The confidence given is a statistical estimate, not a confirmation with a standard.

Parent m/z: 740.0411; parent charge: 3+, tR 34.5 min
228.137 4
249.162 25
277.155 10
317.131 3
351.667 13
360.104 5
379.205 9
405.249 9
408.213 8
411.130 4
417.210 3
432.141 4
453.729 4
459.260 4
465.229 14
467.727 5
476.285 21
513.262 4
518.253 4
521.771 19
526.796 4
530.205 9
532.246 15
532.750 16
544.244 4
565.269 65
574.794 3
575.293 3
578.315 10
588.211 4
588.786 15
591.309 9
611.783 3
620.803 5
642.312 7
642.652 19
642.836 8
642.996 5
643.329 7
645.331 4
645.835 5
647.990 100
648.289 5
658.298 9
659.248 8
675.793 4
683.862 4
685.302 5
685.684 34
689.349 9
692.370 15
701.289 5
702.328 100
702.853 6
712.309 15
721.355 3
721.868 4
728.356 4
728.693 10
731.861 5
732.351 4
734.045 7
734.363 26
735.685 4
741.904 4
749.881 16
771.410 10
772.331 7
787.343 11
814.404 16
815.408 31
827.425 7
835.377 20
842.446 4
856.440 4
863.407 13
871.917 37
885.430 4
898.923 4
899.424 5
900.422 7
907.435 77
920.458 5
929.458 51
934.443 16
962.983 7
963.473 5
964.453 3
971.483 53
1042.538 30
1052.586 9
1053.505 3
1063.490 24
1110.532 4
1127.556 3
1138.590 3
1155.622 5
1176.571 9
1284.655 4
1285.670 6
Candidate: YLKADEDVEILNIHGEGFR
Certainty: secure
PTMs: none
Monoisotopic mass: 2217.1066 Da
Precursor error: -2.3 ppm
Matched intensity: 78%
Bond coverage: 15 of 18
Precursor neutral mass: 2217.101 Da
Stretches of unproven order: G15-E16, G17-R19
Fragment ions: 379.205 = y(3), 565.269 = y(5), 702.328 = y(6), 351.667 = y(6)++, 815.408 = y(7), 408.213 = y(7)++, 929.458 = y(8), 465.229 = y(8)++, 1042.538 = y(9), 521.771 = y(9)++, 1155.622 = y(10), 578.315 = y(10)++, 1284.655 = y(11), 642.836 = y(11)++, 692.370 = y(12)++, 749.881 = y(13)++, 814.404 = y(14)++, 871.917 = y(15)++, 907.435 = y(16)++, 971.483 = y(17)++, 647.990 = y(17)+++, 685.684 = y(18)+++, 277.155 = b(2), 405.249 = b(3), 476.285 = b(4), 591.309 = b(5), 835.377 = b(7), 934.443 = b(8), 467.727 = b(8)++, 1063.490 = b(9), 532.246 = b(9)++, 1176.571 = b(10), 588.786 = b(10)++, 645.331 = b(11)++, 827.425 = b(14)++, 920.458 = b(16)++, 685.302 = y(6)-NH3, 513.262 = y(9)-NH3++, 1138.590 = y(10)-NH3, 683.862 = y(12)-NH3++, 863.407 = y(15)-NH3++, 898.923 = y(16)-NH3++, 459.260 = b(4)-NH3, 249.162 = a(2), 734.045 = p-H2O+++, 734.363 = p-NH3+++, 360.104 = int DED, 532.750 = b(9)++ isotope, 645.835 = b(11)++ isotope, 899.424 = y(16)-NH3++ isotope

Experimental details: The sample was obtained from Flavobacterium sp. F52. Sample conditions: material: whole cells; medium: minimal A medium with glucose. Proteins were subjected to digestion with trypsin. What were the spectra measured on? Orbitrap Fusion.